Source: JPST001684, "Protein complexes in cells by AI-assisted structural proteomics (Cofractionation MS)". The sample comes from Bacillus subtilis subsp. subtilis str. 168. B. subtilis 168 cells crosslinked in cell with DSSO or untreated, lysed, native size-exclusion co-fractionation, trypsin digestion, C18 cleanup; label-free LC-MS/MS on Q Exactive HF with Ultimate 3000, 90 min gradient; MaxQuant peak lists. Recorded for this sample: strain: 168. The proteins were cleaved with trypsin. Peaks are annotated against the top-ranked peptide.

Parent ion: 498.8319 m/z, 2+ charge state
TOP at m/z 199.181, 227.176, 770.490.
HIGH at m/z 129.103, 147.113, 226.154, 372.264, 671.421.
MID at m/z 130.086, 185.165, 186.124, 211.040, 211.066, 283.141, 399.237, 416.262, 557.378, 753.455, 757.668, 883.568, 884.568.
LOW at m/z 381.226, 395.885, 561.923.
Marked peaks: y1-H2O (129.103), y1-NH3 (130.086), y1 (147.113), internal-GK (186.124), a2 (199.181), internal-KP (226.154), b2 (227.176), y3 (372.264), internal-VNGK (399.237), y5 (557.378), y6 (671.421), y7 (770.490), y8 (883.568), y8 M+1 (884.568)
Likeliest peptide: ILVNGKPKK
Certainty: 99%
PTMs: none
Calculated monoisotopic mass: 995.6492 Da
Intensity explained: 86%
Cleavages seen: 6 of 8
Protein match: Large ribosomal subunit protein bL28 (rpmB, P37807)
Protein positions: 38-46
Species: Bacillus subtilis